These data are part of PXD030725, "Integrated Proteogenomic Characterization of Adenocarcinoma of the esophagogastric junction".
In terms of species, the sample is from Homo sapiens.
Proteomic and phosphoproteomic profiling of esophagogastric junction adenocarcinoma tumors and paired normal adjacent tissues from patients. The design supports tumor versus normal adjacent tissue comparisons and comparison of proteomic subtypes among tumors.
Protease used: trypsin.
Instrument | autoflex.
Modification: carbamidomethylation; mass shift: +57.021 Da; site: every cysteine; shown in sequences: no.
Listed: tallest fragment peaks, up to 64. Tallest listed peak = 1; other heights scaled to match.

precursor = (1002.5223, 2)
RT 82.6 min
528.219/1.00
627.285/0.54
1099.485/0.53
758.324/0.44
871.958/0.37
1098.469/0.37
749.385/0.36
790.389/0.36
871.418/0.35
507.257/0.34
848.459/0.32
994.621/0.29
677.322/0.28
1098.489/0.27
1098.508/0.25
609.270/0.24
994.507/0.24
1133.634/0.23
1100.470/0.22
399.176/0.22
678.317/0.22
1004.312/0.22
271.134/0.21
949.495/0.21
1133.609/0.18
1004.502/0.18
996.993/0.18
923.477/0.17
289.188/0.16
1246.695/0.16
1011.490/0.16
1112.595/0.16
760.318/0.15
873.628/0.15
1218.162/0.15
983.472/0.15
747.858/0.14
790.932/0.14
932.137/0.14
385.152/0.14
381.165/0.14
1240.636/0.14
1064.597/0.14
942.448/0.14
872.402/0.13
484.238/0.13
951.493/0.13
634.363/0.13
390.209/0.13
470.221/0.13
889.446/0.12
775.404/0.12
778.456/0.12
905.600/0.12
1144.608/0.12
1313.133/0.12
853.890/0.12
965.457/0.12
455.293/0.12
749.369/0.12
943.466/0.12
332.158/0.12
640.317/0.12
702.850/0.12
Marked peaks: [(507.26, "y4"), (749.39, "y6"), (848.46, "y7"), (949.50, "y8"), (1133.63, "y10"), (1246.70, "y11"), (871.96, "y15++"), (399.18, "b3"), (528.22, "b4"), (627.29, "b5"), (758.32, "b6"), (871.42, "b7"), (942.45, "b8"), (381.17, "b3-H2O"), (609.27, "b5-H2O")]
Best match: NFHEVMLALTVLETCVK
How sure: very high, 99%
Lower-ranked matches: none in contention
Modified residues: only the fixed ones; Organism: Homo sapiens; Precursor neutral mass: 2003.030 Da